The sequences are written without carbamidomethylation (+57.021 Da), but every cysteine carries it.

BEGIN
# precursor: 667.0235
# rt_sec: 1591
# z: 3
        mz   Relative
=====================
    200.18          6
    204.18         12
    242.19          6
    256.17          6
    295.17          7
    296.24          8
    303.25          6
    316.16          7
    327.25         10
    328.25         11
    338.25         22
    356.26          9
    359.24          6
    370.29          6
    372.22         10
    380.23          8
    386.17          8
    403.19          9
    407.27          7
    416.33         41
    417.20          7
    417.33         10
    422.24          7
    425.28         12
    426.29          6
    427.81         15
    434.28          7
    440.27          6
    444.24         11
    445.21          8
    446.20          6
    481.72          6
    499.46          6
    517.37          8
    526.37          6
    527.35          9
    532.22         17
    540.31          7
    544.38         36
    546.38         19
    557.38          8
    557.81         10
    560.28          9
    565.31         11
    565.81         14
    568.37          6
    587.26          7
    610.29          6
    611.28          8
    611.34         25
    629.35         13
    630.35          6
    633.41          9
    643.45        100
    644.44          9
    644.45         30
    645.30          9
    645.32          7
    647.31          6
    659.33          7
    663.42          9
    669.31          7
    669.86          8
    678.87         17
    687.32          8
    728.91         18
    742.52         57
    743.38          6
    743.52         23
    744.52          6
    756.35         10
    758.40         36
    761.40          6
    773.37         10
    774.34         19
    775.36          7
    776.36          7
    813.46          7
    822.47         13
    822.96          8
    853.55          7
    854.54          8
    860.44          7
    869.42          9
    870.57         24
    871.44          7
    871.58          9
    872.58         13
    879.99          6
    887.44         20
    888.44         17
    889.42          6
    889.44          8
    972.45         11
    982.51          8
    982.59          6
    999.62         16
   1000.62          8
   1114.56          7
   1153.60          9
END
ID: NTNKIAQDEVQDKVLQR (0.60)
Fragment ions: y(2) 303.25, y(3) 416.33, y(3) isotope 417.20, b(4)-H2O 440.27, y(16)^3 629.35, y(5) 643.45, y(5) isotope 644.44, b(12)^2 678.87, a(7) or b(13)^2 742.52, y(6) 758.40, y(7)-NH3 869.42, y(9) 1114.56

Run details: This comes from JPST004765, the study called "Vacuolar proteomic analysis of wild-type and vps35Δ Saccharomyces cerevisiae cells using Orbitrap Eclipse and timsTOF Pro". Sample: Saccharomyces cerevisiae. Sample conditions: strain: BY4741; material: isolated vacuoles; genotype: vps35 deletion; time: stationary phase. The proteins were cleaved with trypsin. The fragment scans are low resolution (about ±0.5 m/z).